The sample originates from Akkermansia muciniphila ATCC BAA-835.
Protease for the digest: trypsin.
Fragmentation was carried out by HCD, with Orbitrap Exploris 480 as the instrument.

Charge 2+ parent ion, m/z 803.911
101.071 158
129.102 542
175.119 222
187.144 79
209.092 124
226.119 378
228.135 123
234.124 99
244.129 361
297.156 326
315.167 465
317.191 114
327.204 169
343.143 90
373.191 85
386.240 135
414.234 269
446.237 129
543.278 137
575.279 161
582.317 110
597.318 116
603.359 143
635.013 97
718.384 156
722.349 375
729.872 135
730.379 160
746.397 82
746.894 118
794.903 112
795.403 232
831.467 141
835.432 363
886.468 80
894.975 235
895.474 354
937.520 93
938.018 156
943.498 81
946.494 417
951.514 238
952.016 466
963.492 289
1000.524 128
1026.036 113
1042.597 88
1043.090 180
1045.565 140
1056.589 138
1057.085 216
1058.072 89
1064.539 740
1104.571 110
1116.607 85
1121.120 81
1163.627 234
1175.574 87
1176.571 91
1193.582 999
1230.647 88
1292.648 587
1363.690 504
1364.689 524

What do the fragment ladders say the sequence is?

The precursor at m/z 803.911 with charge 2+ has a neutral mass of 1605.807 Da.

With water plus a proton (19.018) as the starting point, the y ladder from the C-terminus reads:
y1 175.119: +156.101 = R
y3 317.191: +142.072 = a gap consistent with A + A
y4 446.237: +129.046 = E
y5 575.279: +129.042 = E
y6 722.349: +147.070 = F
y7 835.432: +113.083 = L/I
y8 963.492: +128.060 = Q
y9 1064.539: +101.047 = T
y10 1193.582: +129.043 = E
y11 1292.648: +99.066 = V
y12 1363.690: +71.042 = A
Difference between MH+ and the last y ion: 243.12 = possibly D + K, or R + S (order not shown)

b series, N-terminal residue first, counted from a proton (1.007):
b2 244.129: +243.122 = possibly D + K, or R + S (order not shown)
b3 315.167: +71.038 = A
b4 414.234: +99.067 = V
b5 543.278: +129.044 = E

Together the steps give {243.122}AVETQLFEE{142.072}R, with each open stretch written as its mass. Each L may be isoleucine.

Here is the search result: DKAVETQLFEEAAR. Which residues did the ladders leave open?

DK accounts for the 243.122 gap (calc. 243.122).
AA accounts for the 142.072 gap (calc. 142.074).
Whole peptide: calculated 1605.800 Da, measured 1605.807.

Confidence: 99%
Identified fragments: y10 1193.58; y9 1064.54; y11 1292.65; y12 isotope 1364.69; y12 1363.69; b3 315.17; b2-H2O 226.12; y6 722.35; y7 835.43; b2 244.13; b3-H2O 297.16; y8 963.49; b4 414.23; y1 175.12; y5 575.28; immonium Q 101.07; b5 543.28; a4 386.24; y4 446.24; y13 2+ isotope 746.89; y3 317.19; p-H2O 2+ 794.90; y10-H2O isotope 1176.57; y10-H2O 1175.57; y13 2+ 746.40